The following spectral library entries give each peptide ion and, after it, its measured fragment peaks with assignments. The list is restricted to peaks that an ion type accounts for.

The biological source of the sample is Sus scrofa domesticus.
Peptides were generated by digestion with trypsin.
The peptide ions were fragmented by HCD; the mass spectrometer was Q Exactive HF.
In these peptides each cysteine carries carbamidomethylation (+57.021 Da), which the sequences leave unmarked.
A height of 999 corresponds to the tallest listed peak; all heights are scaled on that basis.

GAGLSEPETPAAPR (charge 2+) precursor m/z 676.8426
{175.119, 414} [y1]
{186.087, 130} [b3]
{258.147, 104} [GLS internal]
{511.303, 232} [y5]
{612.343, 135} [y6]
{838.439, 999} [y8]
{967.488, 163} [y9]
{1054.523, 294} [y10]
ID confidence: secure

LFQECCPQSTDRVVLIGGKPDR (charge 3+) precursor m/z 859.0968
{101.071, 183} [immonium Q]
{120.081, 315} [immonium F]
{133.043, 82} [immonium C(cam)]
{175.119, 370} [y1]
{233.164, 373} [a2]
{258.109, 157} [QE internal]
{261.160, 130} [b2]
{276.132, 129} [FQ internal]
{572.318, 78} [y5]
{605.372, 154} [y11 2+]
{629.339, 191} [y6]
{756.918, 90} [y14 2+]
{855.511, 153} [y8]
{860.975, 132} [y16-NH3 2+]
{869.482, 999} [y16 2+]
{949.500, 407} [y17 2+]
{1020.994, 130} [y18-NH3 2+]
{1029.516, 632} [y18 2+]
{1094.042, 666} [y19 2+]
{1149.534, 402} [y20-NH3 2+]
{1158.063, 353} [y20 2+]
ID confidence: secure

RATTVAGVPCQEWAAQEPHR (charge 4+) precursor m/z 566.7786
{101.071, 179} [immonium Q]
{102.055, 123} [immonium E]
{110.072, 654} [immonium H]
{159.092, 173} [immonium W]
{175.119, 481} [y1]
{386.149, 173} [PCQ internal]
{409.233, 418} [y3]
{430.241, 131} [b4]
{515.193, 251} [PCQE internal]
{529.310, 232} [b5]
{538.274, 142} [y4]
{657.369, 999} [b7]
{728.441, 288} [a8]
{737.368, 278} [y6]
{754.838, 162} [y12 2+]
{756.430, 219} [b8]
{772.308, 120} [PCQEWA internal]
{808.402, 275} [y7]
{994.481, 215} [y8]
{1123.534, 130} [y9]
{1251.572, 121} [y10]
ID confidence: secure

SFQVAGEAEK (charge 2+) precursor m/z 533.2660
{101.071, 247} [immonium Q]
{120.081, 197} [immonium F]
{129.102, 301} [y1-H2O]
{130.086, 118} [y1-NH3]
{147.113, 155} [y1]
{207.113, 999} [a2]
{235.107, 174} [b2]
{258.108, 173} [AGE internal]
{258.143, 88} [y2-H2O]
{276.155, 92} [y2]
{347.192, 153} [y3]
{363.168, 81} [b3]
{407.208, 187} [y8-H2O 2+]
{604.292, 504} [y6]
{703.358, 235} [y7]
{814.393, 248} [y8-NH3]
{831.418, 190} [y8]
ID confidence: secure